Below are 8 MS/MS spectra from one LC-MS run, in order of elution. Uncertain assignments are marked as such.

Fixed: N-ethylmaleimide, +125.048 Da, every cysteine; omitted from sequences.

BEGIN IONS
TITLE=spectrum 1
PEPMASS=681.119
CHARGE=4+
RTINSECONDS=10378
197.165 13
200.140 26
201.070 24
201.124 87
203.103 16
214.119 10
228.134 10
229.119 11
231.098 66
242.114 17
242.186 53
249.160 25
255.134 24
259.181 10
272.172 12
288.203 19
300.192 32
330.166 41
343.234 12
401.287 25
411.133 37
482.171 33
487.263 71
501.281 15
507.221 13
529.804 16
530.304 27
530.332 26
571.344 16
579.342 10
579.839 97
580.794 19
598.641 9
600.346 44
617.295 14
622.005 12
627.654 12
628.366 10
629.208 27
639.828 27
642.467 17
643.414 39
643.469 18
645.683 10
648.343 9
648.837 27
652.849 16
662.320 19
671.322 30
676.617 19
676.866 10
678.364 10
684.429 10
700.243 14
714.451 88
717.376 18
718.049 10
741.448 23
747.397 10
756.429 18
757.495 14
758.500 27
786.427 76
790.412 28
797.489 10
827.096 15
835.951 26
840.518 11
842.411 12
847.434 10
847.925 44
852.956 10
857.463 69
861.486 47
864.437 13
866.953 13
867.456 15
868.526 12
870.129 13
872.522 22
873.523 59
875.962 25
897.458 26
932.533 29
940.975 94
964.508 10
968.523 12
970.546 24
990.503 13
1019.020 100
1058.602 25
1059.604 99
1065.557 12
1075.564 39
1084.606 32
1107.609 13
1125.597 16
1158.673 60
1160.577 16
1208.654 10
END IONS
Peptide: IKTEVIGVSVDSHFTHLAWINTPR at M+1
Confidence in the match: 99%
Monoisotopic mass: 2719.4446 Da
Bonds covered: 18 of 23
Peak identities:
mz,ion
1019.020,y_18^2+
940.975,y_16^2+
786.427,y_6
487.263,y_4
857.463,y_7
242.186,b_2
600.346,y_5
847.925,y_14^2+
330.166,internal TEV
1075.564,y_19^2+
790.412,y_13^2+
897.458,y_15^2+
875.962,b_16^2+
970.546,y_8
741.448,b_7
676.617,precursor-NH3^4+
717.376,y_19^3+
571.344,b_5
867.456,b_16-H2O^2+ isotope
827.096,y_22^3+
866.953,b_16-H2O^2+
1107.609,y_9
990.503,y_17^2+
272.172,y_2
622.005,b_17^3+
343.234,b_3
627.654,y_16^3+
840.518,b_8
676.866,precursor-NH3^4+ isotope
684.429,b_6
645.683,b_18^3+
678.364,y_11^2+
1208.654,y_10
598.641,y_15^3+

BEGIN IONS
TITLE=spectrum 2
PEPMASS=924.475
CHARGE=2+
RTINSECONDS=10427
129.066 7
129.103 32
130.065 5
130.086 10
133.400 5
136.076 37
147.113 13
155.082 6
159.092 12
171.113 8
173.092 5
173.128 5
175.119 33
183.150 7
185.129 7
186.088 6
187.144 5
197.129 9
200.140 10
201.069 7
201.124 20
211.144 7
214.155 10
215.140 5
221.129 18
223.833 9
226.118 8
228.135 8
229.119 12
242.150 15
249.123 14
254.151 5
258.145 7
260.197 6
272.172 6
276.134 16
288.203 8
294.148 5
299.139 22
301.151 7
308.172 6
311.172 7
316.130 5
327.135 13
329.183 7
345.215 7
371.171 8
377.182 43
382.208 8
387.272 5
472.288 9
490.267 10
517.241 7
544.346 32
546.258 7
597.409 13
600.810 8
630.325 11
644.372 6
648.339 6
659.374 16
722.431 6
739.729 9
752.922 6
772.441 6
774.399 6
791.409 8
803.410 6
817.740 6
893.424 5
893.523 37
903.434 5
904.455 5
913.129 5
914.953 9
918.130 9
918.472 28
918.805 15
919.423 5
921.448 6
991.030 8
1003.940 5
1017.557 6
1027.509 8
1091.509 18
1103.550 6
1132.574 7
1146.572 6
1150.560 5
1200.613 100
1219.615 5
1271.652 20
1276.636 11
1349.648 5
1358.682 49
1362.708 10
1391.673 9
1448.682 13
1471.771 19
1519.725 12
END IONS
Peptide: TFQISAPSLEDN[+0.9840]GAGVLK
Confidence in the match: 99%
Monoisotopic mass: 1846.9313 Da
Bonds covered: 11 of 17
Peak identities:
mz,ion
1200.613,y_12
1358.682,y_14
377.182,b_3
129.103,y_1-H2O
544.346,y_6
1271.652,y_13
1471.771,y_15
221.129,a_2
659.374,y_7
249.123,b_2
147.113,y_1
630.325,b_6-H2O
490.267,b_4
130.086,y_1-NH3
791.409,y_16-H2O^2+
600.810,y_12^2+
228.135,internal AGV
329.183,internal QIS
311.172,internal QIS-H2O
186.088,internal GAG
260.197,y_2
1103.550,y_11
774.399,y_8
648.339,b_6

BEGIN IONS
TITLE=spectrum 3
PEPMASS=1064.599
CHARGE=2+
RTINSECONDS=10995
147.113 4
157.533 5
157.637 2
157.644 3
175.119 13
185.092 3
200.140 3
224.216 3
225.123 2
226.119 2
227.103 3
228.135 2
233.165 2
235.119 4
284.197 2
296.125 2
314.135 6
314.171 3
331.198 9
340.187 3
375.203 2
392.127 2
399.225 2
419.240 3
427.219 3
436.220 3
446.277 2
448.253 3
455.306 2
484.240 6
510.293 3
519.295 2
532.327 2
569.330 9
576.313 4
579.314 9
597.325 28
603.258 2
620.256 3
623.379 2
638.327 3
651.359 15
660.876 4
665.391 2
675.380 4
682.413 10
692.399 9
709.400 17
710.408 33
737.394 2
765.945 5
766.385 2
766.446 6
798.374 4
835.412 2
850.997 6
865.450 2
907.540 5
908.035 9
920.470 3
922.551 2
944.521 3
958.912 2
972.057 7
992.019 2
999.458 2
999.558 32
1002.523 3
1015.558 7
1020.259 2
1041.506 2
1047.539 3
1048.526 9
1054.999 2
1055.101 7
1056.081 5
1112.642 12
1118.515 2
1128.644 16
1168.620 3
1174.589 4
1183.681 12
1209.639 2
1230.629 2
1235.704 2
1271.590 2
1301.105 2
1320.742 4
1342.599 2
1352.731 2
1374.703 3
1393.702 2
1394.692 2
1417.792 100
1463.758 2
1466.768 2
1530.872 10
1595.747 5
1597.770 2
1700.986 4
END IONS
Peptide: SPELGLLPHALPQVVQSSVR at M+1
Confidence in the match: 99%
Monoisotopic mass: 2126.1848 Da
Bonds covered: 14 of 19
Peak identities:
mz,ion
1417.792,y_13
710.408,b_7
999.558,y_9
597.325,b_6
709.400,y_13^2+
1128.644,b_11
175.119,y_1
1112.642,y_10
1183.681,y_11
682.413,a_7
1530.872,y_14
569.330,a_6
579.314,b_6-H2O
692.399,b_7-H2O
908.035,y_17^2+ isotope
1055.101,precursor-H2O^2+
1015.558,b_10
972.057,y_18^2+
766.446,y_14^2+ isotope
484.240,b_5
314.135,b_3
850.997,y_16^2+
765.945,y_14^2+
907.540,y_17^2+
660.876,y_12^2+
576.313,y_5
235.119,internal PH
1320.742,y_12
675.380,y_6
1700.986,y_16
340.187,internal PEL
185.092,b_2
448.253,y_4
427.219,b_4
227.103,internal PE
419.240,internal LPHA
200.140,internal QV-CO
944.521,b_9
510.293,internal PELGL
228.135,internal QV
296.125,b_3-H2O
399.225,a_4
623.379,internal PELGLL
226.119,internal PQ
284.197,internal LGL

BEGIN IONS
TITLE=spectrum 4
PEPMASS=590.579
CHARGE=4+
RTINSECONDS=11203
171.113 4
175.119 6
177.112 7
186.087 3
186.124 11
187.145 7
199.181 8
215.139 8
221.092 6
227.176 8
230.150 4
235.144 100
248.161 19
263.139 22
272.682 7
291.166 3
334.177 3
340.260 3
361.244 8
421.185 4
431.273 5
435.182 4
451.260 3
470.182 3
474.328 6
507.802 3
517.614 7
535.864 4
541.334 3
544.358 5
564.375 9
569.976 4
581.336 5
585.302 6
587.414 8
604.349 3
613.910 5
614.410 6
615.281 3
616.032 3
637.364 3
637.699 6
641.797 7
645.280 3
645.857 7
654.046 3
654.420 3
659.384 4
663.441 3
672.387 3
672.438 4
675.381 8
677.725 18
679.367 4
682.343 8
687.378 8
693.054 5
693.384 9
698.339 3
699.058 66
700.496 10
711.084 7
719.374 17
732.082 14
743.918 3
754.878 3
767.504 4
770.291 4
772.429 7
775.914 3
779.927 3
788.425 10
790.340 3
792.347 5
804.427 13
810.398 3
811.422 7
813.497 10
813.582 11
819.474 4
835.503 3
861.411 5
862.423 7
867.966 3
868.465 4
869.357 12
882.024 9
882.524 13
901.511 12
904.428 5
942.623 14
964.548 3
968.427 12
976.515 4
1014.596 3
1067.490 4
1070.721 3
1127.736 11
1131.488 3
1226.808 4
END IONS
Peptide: YVANM[+15.9949]HGNEVVGKELLLILTK at M+2
Confidence in the match: 98%
Monoisotopic mass: 2356.2825 Da
Bonds covered: 17 of 20
Peak identities:
mz,ion
235.144,a_2
699.058,y_19^3+
263.139,b_2
248.161,y_2
942.623,y_8
732.082,y_20^3+
882.524,y_16^2+ isotope
968.427,b_9-CH4SO
813.582,y_7
186.124,internal GK
1127.736,y_10
700.496,y_6
813.497,y_15^2+
882.024,y_16^2+
564.375,y_10^2+
587.414,y_5
675.381,y_18^3+
227.176,internal LL
361.244,y_3
215.139,internal LT
199.181,internal LL-CO
187.145,internal LT-CO
474.328,y_4
637.699,y_17^3+ isotope
614.410,y_11^2+ isotope
613.910,y_11^2+
1226.808,y_11
230.150,y_2-H2O
1067.490,b_10-CH4SO
171.113,internal VA
535.864,y_9^2+
340.260,internal LLL
637.364,y_17^3+
186.087,internal AN
663.441,y_12^2+
1131.488,b_10
1070.721,y_9
334.177,b_3
470.182,internal ANM[+15.9949]H

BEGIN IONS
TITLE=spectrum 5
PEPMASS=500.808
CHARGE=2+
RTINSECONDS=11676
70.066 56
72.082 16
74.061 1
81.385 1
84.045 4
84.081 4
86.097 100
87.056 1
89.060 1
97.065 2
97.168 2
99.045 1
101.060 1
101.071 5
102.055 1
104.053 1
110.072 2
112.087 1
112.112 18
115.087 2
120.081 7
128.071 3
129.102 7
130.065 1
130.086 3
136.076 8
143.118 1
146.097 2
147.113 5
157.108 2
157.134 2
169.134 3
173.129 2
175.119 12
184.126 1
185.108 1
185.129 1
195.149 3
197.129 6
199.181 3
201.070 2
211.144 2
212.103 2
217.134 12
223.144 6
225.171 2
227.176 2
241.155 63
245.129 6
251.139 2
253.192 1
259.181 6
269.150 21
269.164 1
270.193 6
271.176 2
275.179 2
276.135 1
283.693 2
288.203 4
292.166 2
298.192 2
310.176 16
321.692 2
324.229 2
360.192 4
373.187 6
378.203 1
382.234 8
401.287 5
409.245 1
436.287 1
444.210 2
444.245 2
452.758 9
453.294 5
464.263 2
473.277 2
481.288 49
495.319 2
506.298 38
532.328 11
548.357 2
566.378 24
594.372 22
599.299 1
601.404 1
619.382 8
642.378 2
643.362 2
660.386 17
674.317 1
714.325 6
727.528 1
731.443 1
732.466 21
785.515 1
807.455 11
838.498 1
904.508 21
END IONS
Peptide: [+26.0157]-EILIPVYK
Confidence in the match: 80%
Peak identities:
mz,ion
86.097,immonium L/I
241.155,a_2
70.066,immonium P
506.298,y_4
732.466,y_6
269.150,b_2
310.176,y_2
72.082,immonium V
136.076,immonium Y
382.234,b_3
619.382,y_5
129.102,y_1-H2O
197.129,internal PV
147.113,y_1
360.192,internal PVY
84.081,immonium K-NH3
84.045,immonium E-H2O
128.071,a_1
199.181,internal IL-CO
130.086,y_1-NH3
169.134,internal PV-CO
292.166,y_2-H2O
227.176,internal IL
473.277,internal IPVY
251.139,b_2-H2O
324.229,internal LIP
495.319,b_4
211.144,internal IP
409.245,y_3
102.055,immonium E

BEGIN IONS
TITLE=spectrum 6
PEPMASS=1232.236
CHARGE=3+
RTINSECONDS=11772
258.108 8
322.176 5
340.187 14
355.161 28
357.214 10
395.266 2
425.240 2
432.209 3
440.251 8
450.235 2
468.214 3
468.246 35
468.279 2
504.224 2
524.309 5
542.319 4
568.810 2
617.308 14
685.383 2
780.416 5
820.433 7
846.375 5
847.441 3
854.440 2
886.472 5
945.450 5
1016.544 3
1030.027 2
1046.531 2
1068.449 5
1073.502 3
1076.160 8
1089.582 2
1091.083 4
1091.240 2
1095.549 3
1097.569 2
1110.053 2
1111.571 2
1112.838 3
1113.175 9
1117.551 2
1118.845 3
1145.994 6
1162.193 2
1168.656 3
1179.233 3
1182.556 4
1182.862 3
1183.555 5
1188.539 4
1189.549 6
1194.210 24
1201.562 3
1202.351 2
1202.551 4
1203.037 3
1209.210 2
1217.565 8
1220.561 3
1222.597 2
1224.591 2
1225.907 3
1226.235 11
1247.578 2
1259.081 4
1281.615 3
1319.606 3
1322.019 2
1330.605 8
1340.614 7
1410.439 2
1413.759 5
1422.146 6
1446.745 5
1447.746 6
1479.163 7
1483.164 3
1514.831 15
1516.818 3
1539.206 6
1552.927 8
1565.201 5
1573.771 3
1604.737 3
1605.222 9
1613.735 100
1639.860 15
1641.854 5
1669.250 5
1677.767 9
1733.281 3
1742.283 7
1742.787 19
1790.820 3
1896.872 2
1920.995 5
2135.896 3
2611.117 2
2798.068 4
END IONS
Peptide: LPEQPTANYYLLRPYCNSDEQQVNDLCTR at M+1
Confidence in the match: 99%
Monoisotopic mass: 3692.6875 Da
Bonds covered: 19 of 28
Peak identities:
mz,ion
1613.735,y_25^2+
468.246,b_4
355.161,internal PEQ
1194.210,y_28^3+
1742.787,y_27^2+ isotope
1639.860,b_14-NH3
617.308,y_4
340.187,b_3
1226.235,precursor-NH3^3+
1605.222,y_25-NH3^2+
1677.767,y_26^2+
1330.605,y_10
258.108,internal EQ
440.251,a_4
820.433,b_14-NH3^2+
1340.614,y_20^2+
1479.163,y_22^2+
1742.283,y_27^2+
1422.146,y_21^2+
1145.994,y_17^2+
1539.206,b_25^2+
322.176,b_3-H2O
1183.555,y_9-H2O
846.375,y_6
945.450,y_7
780.416,b_13^2+
1565.201,y_24^2+
1669.250,y_26-NH3^2+
1182.556,b_19^2+
1202.551,y_18^2+
1259.081,y_19^2+
1073.502,y_8
1733.281,y_27-H2O^2+
1790.820,y_28^2+
1118.845,y_26^3+
1201.562,y_9
1604.737,y_25-H2O^2+
1225.907,precursor-H2O^3+
504.224,y_3
450.235,b_4-H2O

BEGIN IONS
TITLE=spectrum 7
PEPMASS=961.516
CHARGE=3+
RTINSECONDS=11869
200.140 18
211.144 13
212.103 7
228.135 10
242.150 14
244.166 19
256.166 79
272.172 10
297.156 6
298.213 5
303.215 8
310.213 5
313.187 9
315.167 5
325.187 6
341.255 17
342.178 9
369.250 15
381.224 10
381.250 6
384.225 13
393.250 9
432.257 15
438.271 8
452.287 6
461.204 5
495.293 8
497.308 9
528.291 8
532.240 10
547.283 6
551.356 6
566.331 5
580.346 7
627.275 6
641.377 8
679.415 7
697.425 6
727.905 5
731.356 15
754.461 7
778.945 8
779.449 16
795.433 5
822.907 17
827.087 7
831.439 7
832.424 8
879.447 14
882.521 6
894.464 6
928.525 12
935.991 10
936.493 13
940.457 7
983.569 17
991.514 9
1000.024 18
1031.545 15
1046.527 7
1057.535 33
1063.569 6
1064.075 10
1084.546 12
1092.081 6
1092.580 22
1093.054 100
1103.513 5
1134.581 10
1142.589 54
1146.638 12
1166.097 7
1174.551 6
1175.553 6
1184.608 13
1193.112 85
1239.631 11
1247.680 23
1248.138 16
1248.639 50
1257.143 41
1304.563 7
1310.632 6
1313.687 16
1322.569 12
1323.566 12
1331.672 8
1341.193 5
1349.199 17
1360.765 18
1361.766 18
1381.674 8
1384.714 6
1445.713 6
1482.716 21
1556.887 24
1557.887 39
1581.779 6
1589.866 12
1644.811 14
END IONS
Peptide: IAALQTVADQLIAQNHYASNLVDEKR at M+1
Confidence in the match: 99%
Monoisotopic mass: 2880.5094 Da
Bonds covered: 18 of 25
Peak identities:
mz,ion
1093.054,y_19^2+
1193.112,y_21^2+
256.166,b_3
1142.589,y_20^2+
1248.639,y_22-NH3^2+
1257.143,y_22^2+
1057.535,y_18^2+
1000.024,y_17^2+
200.140,internal NL-CO
822.907,y_14^2+
341.255,a_4
1349.199,y_24^2+
1248.138,y_22-H2O^2+
1313.687,y_23^2+
432.257,y_3
1031.545,y_9
369.250,b_4
879.447,y_15^2+
242.150,internal LQ
1644.811,y_14
936.493,y_16^2+ isotope
1184.608,y_21-NH3^2+
384.225,internal AALQ
1084.546,y_19-NH3^2+
228.135,internal NL
935.991,y_16^2+
497.308,b_5
991.514,y_17-NH3^2+
313.187,internal ALQ
303.215,y_2
1331.672,y_11
679.415,b_7-H2O
580.346,b_6-H2O
1445.713,y_12
547.283,y_4
1384.714,y_25^2+
697.425,b_7
298.213,internal LIA
315.167,y_5-NH3^2+

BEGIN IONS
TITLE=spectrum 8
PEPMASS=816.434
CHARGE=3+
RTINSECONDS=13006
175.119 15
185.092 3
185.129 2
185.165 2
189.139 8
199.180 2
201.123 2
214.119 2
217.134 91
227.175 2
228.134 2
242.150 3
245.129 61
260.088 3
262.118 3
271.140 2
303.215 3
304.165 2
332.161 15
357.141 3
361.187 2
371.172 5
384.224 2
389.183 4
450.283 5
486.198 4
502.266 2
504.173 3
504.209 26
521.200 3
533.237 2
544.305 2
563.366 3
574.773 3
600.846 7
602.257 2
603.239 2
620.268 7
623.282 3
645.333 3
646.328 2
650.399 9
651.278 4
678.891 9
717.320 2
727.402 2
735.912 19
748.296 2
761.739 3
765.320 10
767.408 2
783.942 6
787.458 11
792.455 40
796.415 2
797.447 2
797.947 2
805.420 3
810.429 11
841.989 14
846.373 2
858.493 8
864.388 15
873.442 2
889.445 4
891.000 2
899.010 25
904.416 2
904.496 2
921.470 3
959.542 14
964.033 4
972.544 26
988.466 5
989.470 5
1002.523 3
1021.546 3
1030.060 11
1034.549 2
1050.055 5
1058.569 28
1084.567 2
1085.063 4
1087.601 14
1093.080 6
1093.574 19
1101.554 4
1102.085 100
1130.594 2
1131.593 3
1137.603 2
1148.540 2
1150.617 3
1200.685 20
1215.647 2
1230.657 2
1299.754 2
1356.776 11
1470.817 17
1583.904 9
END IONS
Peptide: [+26.0157]-FASGDFNVINGVLQTAHSLFKR
Confidence in the match: 85%
Monoisotopic mass: 2446.2757 Da
Bonds covered: 21 of 21
Peak identities:
mz,ion
1102.085,y_20^2+
217.134,a_2
245.129,b_2
792.455,y_14^2+
1058.569,y_19^2+
972.544,y_17^2+
504.209,b_5
899.010,y_16^2+
1200.685,y_10
1093.574,y_20-NH3^2+
735.912,y_13^2+
1470.817,y_13
864.388,b_8
332.161,b_3
175.119,y_1
1087.601,y_9
959.542,y_8
841.989,y_15^2+
787.458,y_6
1356.776,y_12
810.429,precursor-H2O^3+
1030.060,y_18^2+
765.320,b_7
1583.904,y_14
678.891,y_12^2+
650.399,y_5
858.493,y_7
600.846,y_10^2+
1093.080,y_20-H2O^2+
783.942,y_14-NH3^2+
450.283,y_3
1050.055,y_19-NH3^2+
371.172,b_4-H2O
486.198,b_5-H2O
651.278,b_6
389.183,b_4
964.033,y_17-NH3^2+
563.366,y_4
262.118,internal FN
623.282,a_6
260.088,internal SGD
1021.546,y_18-NH3^2+
303.215,y_2
242.150,internal LQ
727.402,y_13-NH3^2+
304.165,a_3
846.373,b_8-H2O
271.140,internal NGV
228.134,internal IN
1148.540,b_11
1299.754,y_11
384.224,internal VING
361.187,a_4
1137.603,y_21^2+
214.119,internal NV
544.305,y_9^2+
748.296,b_7-NH3
201.123,internal SL

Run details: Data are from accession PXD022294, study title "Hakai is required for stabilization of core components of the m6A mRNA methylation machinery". This sample is of Drosophila melanogaster origin. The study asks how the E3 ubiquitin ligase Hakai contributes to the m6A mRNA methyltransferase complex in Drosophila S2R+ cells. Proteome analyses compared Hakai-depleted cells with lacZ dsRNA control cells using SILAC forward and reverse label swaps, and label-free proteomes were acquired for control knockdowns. Conditions of this sample: strain: S2R+; material: cells; genotype: control knockdown (lacZ dsRNA). The peptides come from proteins digested with trypsin. Spectra were recorded on Q Exactive Plus using HCD fragmentation.